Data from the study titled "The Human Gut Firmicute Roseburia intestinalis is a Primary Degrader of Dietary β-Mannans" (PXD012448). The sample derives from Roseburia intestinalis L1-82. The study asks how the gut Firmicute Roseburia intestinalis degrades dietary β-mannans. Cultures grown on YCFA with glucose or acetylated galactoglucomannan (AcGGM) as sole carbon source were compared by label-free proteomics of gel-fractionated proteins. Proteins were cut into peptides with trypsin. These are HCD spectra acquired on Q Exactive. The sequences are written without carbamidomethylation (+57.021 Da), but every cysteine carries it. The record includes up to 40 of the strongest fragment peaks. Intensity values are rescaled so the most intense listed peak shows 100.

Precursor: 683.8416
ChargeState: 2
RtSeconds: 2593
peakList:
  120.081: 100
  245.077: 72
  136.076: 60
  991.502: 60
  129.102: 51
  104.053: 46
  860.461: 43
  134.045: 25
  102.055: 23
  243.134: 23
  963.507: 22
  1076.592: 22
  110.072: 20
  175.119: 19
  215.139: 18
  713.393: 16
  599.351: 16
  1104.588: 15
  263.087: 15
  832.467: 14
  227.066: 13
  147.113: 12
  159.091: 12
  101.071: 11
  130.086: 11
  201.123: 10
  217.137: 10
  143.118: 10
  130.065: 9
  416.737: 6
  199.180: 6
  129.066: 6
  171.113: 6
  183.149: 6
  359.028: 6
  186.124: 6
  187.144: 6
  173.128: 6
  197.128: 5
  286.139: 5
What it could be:
1. TRLIDNFMIED - 98%
Modifications: none
Molecular formula: C59H95N15O20S
Precursor mass error: +6.4 ppm
Intensity explained: 63%
Bonds covered: 6 of 10
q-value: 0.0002
Protein match: Pantothenate synthetase (panC, C7GCJ0)
Location: 271-281
Peak labels:
102.055  imm E
104.053  imm M
120.081  imm F
134.045  y1
215.139  int IE-CO
243.134  int IE
245.077  y2-H2O
263.087  y2
599.351  b5
713.393  b6
832.467  a7
860.461  b7
963.507  a8
991.502  b8
1076.592  a9
1104.588  b9